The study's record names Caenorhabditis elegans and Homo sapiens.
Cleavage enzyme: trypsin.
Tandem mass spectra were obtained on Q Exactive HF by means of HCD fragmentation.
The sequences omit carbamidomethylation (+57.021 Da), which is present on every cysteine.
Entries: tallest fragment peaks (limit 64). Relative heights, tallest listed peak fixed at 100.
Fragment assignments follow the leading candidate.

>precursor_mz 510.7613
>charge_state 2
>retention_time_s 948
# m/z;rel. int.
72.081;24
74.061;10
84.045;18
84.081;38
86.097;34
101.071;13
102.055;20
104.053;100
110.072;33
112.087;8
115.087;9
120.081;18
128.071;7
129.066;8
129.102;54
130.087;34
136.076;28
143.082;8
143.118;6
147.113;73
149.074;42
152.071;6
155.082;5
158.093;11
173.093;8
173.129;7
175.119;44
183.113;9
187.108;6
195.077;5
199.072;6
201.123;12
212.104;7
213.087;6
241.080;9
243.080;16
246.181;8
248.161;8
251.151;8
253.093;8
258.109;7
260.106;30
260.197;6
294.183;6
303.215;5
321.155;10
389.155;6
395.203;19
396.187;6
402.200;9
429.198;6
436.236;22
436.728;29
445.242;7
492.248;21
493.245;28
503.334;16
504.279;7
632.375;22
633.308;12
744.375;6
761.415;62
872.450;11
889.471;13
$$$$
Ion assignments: y(1) +K 147.113, y(2) +R 303.215, y(4) +SL 503.334, y(5) +E 632.375, y(6) +E 761.415, y(7) +Q 889.471, y(7)^2 445.242, b(2) +MQ 260.106, b(3) +E 389.155, y(1)-18 129.102, y(1)-17 130.087, y(6)-17 744.375, y(7)-17 872.450, y(7)-18^2 436.236, y(7)-17^2 436.728, b(2)-17 243.080, b(7)-17^2 429.198, int. SL-28 173.129, int. SL-18 183.113, int. SL 201.123, int. QE 258.109, immonium E-18 84.045, immonium K-17 84.081, immonium L/I 86.097, immonium Q 101.071, immonium E 102.055, immonium M 104.053, immonium R-17 112.087
Sequence: MQEESLRK
Confidence: confident, 99%
Next best: none
PTMs: none | Elemental formula: C41H73N13O15S | Calculated monoisotopic mass: 1019.5070 Da | Bonds covered: 6 of 7 | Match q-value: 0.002 | Protein: ATPase family AAA domain-containing protein 3 (atad-3, Q20748) | Location: 148-155 | Species: Caenorhabditis elegans | Order not shown by the fragments: S5-L6